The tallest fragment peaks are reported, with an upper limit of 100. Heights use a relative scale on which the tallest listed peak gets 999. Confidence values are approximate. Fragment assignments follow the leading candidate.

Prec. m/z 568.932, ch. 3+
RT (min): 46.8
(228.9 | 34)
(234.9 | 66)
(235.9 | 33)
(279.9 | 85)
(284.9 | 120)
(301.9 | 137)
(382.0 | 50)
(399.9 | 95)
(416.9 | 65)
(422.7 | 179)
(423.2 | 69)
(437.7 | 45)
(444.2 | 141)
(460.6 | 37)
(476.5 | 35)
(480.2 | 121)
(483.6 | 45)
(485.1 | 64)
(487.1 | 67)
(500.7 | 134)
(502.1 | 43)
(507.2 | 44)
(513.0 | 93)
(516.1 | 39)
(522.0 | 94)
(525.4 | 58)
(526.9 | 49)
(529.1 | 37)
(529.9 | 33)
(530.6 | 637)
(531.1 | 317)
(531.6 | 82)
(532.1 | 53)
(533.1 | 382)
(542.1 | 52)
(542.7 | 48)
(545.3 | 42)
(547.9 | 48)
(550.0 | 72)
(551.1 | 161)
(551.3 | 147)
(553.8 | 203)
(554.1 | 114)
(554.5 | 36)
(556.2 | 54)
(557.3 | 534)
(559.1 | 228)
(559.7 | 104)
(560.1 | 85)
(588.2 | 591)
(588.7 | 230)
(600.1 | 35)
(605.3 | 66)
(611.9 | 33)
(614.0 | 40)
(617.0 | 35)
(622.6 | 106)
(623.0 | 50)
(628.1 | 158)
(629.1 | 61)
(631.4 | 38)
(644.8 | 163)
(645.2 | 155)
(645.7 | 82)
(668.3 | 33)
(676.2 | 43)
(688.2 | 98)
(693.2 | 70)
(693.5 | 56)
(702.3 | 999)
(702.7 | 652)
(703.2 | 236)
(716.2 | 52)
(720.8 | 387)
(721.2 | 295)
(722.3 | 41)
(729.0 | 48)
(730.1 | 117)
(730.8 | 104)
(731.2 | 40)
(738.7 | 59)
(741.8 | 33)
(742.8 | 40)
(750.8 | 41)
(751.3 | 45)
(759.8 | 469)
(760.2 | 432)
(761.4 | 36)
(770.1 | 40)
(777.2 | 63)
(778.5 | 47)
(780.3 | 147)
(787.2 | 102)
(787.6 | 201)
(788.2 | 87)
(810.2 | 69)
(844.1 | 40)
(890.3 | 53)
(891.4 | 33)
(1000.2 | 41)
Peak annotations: 444.2 is y4+, 559.1 is y5+ +N(+0.98), 688.2 is y6+ +E, 422.7 is y7++ +R, 480.2 is y8++ +D, 530.6 is y9++ +T, 588.2 is y10++ +D, 644.8 is y11++ +L, 702.3 is y12++ +D, 759.8 is y13++ +D, 301.9 is b2+ +WD, 416.9 is b3+ +D, 645.2 is b5+ +LD
Assignment: WDDLDTDREN(+0.98)GVIR
Match confidence: 99%
Mods: deamidation on N10
Chemical formula: C71H109N21O28
Monoisotopic mass: 1703.7751 Da
Matched intensity: 31%
Measured neutral mass: 1703.774 Da
Residues whose order the peaks leave open: G11-R14

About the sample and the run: Sample species: Rhizobium cf. leguminosarum. Sample conditions: material: whole cell lysate; treatment: sulfoquinovose. Digestion enzyme: trypsin. Spectra from LTQ Orbitrap Elite, fragmentation method CID. MS2 resolution: low (0.5 m/z tolerance).